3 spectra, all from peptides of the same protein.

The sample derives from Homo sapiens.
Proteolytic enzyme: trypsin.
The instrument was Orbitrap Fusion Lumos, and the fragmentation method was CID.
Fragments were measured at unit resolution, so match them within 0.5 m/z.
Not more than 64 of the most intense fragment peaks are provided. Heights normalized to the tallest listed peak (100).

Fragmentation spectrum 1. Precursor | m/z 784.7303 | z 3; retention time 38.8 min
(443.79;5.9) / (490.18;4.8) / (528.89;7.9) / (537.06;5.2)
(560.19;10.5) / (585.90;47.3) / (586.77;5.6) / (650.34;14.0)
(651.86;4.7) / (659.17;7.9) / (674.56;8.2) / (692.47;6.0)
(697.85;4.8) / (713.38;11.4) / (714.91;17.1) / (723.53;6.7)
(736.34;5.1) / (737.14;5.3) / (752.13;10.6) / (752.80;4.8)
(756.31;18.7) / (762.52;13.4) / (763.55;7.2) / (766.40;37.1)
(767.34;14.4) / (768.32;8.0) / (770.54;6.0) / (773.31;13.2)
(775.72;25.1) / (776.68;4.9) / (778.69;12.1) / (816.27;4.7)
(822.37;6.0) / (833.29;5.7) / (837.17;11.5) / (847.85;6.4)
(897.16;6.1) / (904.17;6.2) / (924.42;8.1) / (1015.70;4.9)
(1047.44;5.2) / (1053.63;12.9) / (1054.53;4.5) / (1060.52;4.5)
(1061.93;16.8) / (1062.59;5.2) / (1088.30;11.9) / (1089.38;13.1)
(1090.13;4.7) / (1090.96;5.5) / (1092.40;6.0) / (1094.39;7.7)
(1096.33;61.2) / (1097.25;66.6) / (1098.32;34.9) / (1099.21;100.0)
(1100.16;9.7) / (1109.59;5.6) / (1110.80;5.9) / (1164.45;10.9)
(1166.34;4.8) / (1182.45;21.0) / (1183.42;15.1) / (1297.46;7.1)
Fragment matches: y8 at 837.17, y9 +S at 924.42, y11 +EE at 1182.45, y12 +D at 1297.46, b5^2 at 585.90, b6^2 +E at 650.34, b7^2 +E at 714.91, b15^2 at 1089.38, y11-H2O at 1164.45, a2 at 766.40, y10 or b14^2 at 1053.63, parent-H2O^3 at 778.69, y11+i at 1183.42
Proposed sequence: (tmtpro)-GK(tmtpro)NFDEESNASMSTAR - near certain, 99%

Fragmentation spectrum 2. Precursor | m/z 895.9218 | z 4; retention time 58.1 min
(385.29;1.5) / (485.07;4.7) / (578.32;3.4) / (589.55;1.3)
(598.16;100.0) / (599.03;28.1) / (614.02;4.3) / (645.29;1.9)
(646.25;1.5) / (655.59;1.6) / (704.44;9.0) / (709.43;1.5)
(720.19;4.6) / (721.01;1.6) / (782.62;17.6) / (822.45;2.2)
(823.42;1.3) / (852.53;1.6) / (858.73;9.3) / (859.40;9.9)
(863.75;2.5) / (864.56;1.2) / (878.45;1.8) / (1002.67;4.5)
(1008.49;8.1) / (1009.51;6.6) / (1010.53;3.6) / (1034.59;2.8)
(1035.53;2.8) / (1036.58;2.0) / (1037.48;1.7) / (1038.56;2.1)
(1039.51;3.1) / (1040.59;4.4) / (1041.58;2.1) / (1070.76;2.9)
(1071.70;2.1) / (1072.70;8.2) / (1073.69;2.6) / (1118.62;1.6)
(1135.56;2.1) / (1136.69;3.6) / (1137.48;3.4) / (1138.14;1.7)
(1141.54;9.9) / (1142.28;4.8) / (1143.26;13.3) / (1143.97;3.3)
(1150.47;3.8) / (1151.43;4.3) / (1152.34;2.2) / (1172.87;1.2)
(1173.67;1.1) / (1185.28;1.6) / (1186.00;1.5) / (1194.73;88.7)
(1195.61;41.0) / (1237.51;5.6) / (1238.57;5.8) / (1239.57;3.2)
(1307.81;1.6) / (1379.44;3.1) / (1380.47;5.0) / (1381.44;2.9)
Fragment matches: y7 at 1194.73, y7^2 at 598.16, y16^2 at 1143.97, y20^3 at 858.73, b3 +(tmtpro)-GTD at 578.32, b5 +ML at 822.45, b7 +AD at 1008.49, b10 +GGD at 1237.51, b19^2 at 1136.69, b5+i at 823.42, b7+i at 1009.51, y7+i at 1195.61
Proposed sequence: (tmtpro)-GTDMLADGGDGGEFDREDEDPEYK(tmtpro)PTR - near certain, 99%

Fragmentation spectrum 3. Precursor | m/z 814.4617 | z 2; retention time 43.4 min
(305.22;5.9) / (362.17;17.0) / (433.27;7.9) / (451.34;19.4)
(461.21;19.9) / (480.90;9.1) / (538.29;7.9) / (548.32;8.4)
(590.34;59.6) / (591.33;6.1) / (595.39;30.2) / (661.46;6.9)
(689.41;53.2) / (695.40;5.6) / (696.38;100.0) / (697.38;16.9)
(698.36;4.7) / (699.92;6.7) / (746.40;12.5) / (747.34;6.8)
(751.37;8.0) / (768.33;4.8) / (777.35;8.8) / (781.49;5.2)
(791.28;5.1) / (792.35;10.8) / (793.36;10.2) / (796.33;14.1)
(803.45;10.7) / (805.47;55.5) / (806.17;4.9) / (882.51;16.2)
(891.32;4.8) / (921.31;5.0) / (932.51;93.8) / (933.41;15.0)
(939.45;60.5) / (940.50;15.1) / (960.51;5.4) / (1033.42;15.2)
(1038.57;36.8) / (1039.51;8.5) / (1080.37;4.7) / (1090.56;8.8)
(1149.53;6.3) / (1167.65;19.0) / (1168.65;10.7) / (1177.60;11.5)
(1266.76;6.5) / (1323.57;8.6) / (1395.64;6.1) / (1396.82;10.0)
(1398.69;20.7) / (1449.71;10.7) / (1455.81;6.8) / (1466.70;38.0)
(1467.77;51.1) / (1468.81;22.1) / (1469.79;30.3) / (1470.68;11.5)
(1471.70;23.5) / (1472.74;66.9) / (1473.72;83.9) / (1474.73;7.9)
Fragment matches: y1 +K(tmtpro) at 451.34, y2 +S at 538.29, y3 +G at 595.39, y4 +T at 696.38, y6 +AD at 882.51, y7 +G at 939.45, y8 +V at 1038.57, y9 +E at 1167.65, y10 +V at 1266.76, b1 +(tmtpro)-G at 362.17, b2 +V at 461.21, b3 +E at 590.34, b4 +V at 689.41, b5 +G at 746.40, b7 +AD at 932.51, b8 +T at 1033.42, b9 +G at 1090.56, b10 +S at 1177.60, a4 at 661.46, parent-H2O^2 at 805.47, b3+i at 591.33, y4+i at 697.38, b5+i at 747.34, b7+i at 933.41, y7+i at 940.50, y8+i at 1039.51, y9+i at 1168.65
Proposed sequence: (tmtpro)-GVEVGADTGSK(tmtpro) - near certain, 99%

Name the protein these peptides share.
Chromodomain-helicase-DNA-binding protein 7 (CHD7, Q9P2D1).